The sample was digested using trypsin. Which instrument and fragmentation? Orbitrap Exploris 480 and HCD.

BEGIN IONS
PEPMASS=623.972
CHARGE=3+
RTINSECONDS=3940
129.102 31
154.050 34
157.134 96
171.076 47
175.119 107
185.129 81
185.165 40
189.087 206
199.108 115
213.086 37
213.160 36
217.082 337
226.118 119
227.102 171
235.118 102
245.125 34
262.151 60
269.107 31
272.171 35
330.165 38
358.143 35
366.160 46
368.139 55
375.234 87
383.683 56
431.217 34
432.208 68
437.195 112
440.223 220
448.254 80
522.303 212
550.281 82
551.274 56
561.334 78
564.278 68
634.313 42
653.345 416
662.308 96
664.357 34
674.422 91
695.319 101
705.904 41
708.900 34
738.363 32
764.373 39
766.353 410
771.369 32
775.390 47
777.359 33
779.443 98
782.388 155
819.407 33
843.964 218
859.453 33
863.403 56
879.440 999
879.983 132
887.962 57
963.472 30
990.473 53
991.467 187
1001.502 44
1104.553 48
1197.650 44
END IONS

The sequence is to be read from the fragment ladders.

The precursor's neutral mass is 1868.894 Da, given m/z 623.972 and charge 3+.

y ions, from the C-terminus, starting at water plus a proton (19.018):
y1 175.119: +156.101 = R
y2 262.151: +87.032 = S
y3 375.234: +113.083 = L/I
y4 522.303: +147.069 = F
y5 653.345: +131.042 = M
y6 782.388: +129.043 = E
y7 879.440: +97.052 = P
y9 1104.553: +225.113 = a gap (could be P + Q, in either order)
Final y -> MH+: 765.35 = an unread stretch

b ladder from the N-terminus, baseline proton = 1.007:
b2 217.082: +216.075 = a gap (could be C + L/I, or D + T, or E + S, in either order)
b3 330.165: +113.083 = L/I
b5 564.278: +234.113 = a gap (could be A + Y, or F + S, or H + P, in either order)
b6 695.319: +131.041 = M
b7 766.353: +71.034 = A
b8 863.403: +97.050 = P
b9 991.467: +128.064 = Q

These singly charged ions give only part of the sequence: {216.075}L{234.113}MAPQPEMFLSR. L = Leu or Ile.

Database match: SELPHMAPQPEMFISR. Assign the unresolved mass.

Gap 216.075 -> SE (216.075)
Gap 234.113 -> PH (234.112)
Whole peptide: calculated 1868.891 Da, measured 1868.894.

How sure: high, 99%
Peak identities: 175.119: y1, 189.087: a2, 199.108: int PE-CO, 217.082: b2, 226.118: int PQ, 227.102: int PE, 235.118: int PH, 245.125: y2-NH3, 262.151: y2, 269.107: int HM, 330.165: b3, 358.143: int PEM, 366.160: int PHM, 375.234: y3, 383.683: b7²⁺, 431.217: y7-H2O²⁺, 432.208: b8²⁺, 437.195: int PHMA, 440.223: y7²⁺, 522.303: y4, 564.278: b5, 653.345: y5, 662.308: int PHMAPQ, 695.319: b6, 738.363: a7, 764.373: y6-H2O, 766.353: b7, 782.388: y6, 863.403: b8, 879.440: y7, 963.472: a9, 990.473: y8-NH3, 991.467: b9, 1104.553: y9
Likely also present: LAEFGRPETPVLLATTR, 3+, precursor 624.35. Ions: 185.129: b2, 448.254: y4, 561.334: y5, 674.422: y6, 1001.502: b9